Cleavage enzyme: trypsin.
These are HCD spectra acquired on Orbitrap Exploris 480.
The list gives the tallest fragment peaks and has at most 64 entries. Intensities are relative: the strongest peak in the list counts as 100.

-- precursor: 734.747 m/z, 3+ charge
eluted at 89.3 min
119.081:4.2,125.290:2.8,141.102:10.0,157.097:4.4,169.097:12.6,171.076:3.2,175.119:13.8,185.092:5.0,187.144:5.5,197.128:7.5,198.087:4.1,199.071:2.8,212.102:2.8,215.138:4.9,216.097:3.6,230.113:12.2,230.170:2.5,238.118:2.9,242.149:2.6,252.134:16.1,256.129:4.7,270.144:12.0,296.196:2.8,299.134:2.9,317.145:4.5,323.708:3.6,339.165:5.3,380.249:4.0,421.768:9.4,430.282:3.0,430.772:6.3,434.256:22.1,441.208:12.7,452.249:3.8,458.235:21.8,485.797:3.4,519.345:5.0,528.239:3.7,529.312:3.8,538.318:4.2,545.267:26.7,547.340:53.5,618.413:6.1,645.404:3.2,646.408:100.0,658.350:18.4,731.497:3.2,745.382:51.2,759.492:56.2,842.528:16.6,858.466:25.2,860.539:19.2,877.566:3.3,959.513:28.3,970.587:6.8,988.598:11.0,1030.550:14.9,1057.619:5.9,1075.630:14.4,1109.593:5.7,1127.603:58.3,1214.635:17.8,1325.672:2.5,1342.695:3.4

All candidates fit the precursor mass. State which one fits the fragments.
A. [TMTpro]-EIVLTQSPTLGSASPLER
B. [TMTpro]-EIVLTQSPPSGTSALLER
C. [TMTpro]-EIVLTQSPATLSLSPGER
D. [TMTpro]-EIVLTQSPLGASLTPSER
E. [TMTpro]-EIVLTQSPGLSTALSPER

Answer: C
Ion types: b and y; matched: 12 for A, 12 for B, 18 for C, 12 for D and 12 for E.

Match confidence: 99%
Peak identities:
PA-CO internal	141.102
SP-CO internal	157.097
PA internal	169.097
y1	175.119
SP internal	185.092
LT-CO internal	187.144
LT-H2O internal	197.128
QS-H2O internal	198.087
TQ-H2O internal	212.102
LT internal	215.138
QS internal	216.097
TQ internal	230.113
SPA-H2O internal	238.118
PAT-H2O internal	252.134
SPA internal	256.129
PAT internal	270.144
TQS-H2O internal	299.134
TQS internal	317.145
b1	434.256
y4-NH3	441.208
y4	458.235
a2	519.345
y5-NH3	528.239
y5	545.267
b2	547.340
a3	618.413
b3	646.408
y6	658.350
a4	731.497
y7	745.382
b4	759.492
b5-H2O	842.528
y8	858.466
b5	860.539
y9	959.513
b6-H2O	970.587
b6	988.598
y10	1030.550
b7-H2O	1057.619
b7	1075.630
y11-H2O	1109.593
y11	1127.603
y12	1214.635
y13-NH3	1325.672
y13	1342.695